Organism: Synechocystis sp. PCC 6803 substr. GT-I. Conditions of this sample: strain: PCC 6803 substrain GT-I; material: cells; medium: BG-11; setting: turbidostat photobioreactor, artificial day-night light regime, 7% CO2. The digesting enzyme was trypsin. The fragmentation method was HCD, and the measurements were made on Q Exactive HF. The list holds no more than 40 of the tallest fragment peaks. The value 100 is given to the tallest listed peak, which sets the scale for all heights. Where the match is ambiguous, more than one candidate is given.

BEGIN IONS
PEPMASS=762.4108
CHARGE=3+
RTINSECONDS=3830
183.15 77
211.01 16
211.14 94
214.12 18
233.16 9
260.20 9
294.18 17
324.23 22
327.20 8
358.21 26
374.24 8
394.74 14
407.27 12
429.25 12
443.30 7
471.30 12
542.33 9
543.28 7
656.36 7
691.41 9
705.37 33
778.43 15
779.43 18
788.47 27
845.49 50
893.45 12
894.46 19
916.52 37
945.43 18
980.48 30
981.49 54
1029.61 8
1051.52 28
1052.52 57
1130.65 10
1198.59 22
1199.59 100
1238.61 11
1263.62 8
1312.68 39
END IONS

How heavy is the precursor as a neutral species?
M = (m/z − 1.00728) × 3 = 2284.211 Da.

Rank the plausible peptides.
#1 VNLSEIC[Carbamidomethyl]EPLTIAGPGFINIK (confidence 0.99)

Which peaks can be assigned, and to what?
214.12 is b2, 260.20 is y2, 327.20 is b3, 374.24 is y3, 394.74 is y7^2+, 543.28 is b5, 656.36 is b6, 691.41 is y6, 788.47 is y7, 845.49 is y8, 916.52 is y9, 945.43 is b8, 1029.61 is y10, 1130.65 is y11, 1238.61 is b11-H2O

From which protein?
Arginine--tRNA ligase (argS, Q55486), residues 69 to 89.

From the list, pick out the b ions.
b2, b3, b5, b6 and b8.

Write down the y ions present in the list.
y2, y3, y6, y7, y8, y9, y10 and y11.